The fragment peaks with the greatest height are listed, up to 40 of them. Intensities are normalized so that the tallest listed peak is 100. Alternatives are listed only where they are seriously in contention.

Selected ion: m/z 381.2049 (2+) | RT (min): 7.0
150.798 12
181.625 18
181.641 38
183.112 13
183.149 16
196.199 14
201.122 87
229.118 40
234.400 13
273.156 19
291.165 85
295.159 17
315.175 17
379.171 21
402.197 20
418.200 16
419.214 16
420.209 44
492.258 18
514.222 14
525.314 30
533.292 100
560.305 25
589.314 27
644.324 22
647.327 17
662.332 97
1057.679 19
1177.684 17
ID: VELEGSK [firm]
Chemical formula: C32H56N8O13; Theoretical neutral mass: 760.3967 Da; Error: -1.9 ppm; Intensity explained: 58%; Bond coverage: 4 of 6; Species: Saccharomyces cerevisiae; Order not shown by the fragments: G5-K7
Identified fragments: a2+ = 201.122, b2+ = 229.118, y3-H2O+ = 273.156, y3+ = 291.165, y4-H2O+ = 402.197, y4+ = 420.209, y5+ = 533.292, y6-H2O+ = 644.324, y6+ = 662.332

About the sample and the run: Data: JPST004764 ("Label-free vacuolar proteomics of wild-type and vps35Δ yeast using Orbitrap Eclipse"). The sample is from Saccharomyces cerevisiae. Sample conditions: strain: BY4741; material: isolated vacuoles; genotype: vps35 deletion; time: stationary phase. Enzyme used for proteolysis: trypsin. For these measurements the instrument was Orbitrap Eclipse and fragmentation was done by HCD.